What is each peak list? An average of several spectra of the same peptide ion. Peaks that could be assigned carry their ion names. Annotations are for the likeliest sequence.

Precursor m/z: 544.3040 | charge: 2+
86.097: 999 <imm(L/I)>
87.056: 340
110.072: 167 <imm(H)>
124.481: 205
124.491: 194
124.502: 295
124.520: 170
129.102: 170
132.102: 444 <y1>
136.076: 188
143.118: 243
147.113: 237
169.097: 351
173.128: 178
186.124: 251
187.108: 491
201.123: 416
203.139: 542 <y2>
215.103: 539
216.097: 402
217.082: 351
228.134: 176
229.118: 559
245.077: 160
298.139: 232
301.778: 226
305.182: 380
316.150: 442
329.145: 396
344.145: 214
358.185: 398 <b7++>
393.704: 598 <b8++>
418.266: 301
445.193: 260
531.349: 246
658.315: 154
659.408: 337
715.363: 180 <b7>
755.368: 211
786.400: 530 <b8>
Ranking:
1. AHQHGIAAVAL: high
Modified residues: none
Elemental formula: C48H78N16O13
Share of listed intensity explained: 29%

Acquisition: Origin (species): Escherichia coli. Which fragmentation method? HCD.